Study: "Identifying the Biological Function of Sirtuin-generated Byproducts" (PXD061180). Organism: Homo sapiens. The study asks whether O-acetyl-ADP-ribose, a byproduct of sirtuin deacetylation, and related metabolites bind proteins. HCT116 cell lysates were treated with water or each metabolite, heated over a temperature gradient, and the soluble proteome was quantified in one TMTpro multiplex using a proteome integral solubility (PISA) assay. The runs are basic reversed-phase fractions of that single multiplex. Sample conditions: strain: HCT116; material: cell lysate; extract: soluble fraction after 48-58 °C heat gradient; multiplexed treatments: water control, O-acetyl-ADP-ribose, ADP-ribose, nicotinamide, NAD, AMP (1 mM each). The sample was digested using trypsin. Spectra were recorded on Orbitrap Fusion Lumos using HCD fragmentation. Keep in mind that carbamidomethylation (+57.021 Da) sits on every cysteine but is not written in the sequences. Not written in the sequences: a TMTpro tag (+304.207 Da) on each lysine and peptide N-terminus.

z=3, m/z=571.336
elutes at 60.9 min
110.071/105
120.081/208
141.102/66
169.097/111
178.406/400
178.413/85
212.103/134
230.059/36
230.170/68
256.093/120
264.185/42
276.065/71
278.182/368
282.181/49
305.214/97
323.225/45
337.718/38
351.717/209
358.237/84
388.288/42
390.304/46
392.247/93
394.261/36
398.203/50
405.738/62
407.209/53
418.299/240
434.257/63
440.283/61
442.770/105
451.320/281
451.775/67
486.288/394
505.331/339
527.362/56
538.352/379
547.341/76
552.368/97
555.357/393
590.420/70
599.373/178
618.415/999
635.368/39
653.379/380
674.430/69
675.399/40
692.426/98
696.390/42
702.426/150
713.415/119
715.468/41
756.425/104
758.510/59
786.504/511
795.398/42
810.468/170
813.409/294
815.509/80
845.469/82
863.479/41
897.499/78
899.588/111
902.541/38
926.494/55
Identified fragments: 451.320 [y1 +K], 538.352 [y2 +S], 653.379 [y3 +D], 813.409 [y4 +C], 407.209 [y4++], 926.494 [y5 +L], 392.247 [b1 +S], 505.331 [b2 +L], 618.415 [b3 +L], 715.468 [b4 +P], 786.504 [b5 +A], 899.588 [b6 +L], 635.368 [y3-H2O], 795.398 [y4-H2O], 398.203 [y4-H2O++], 590.420 [a3], 758.510 [a5], 141.102 [int. PA-CO], 169.097 [int. PA], 276.065 [int. CD], 282.181 [int. LPA], 305.214 [cleaved tag]
Peptide: SLLPALCDSK (firm)
Mods: only the fixed ones | Explained intensity: 46% | Backbone bonds with an ion: 9 of 9 | Protein's organism: Homo sapiens | Residues whose order the peaks leave open: none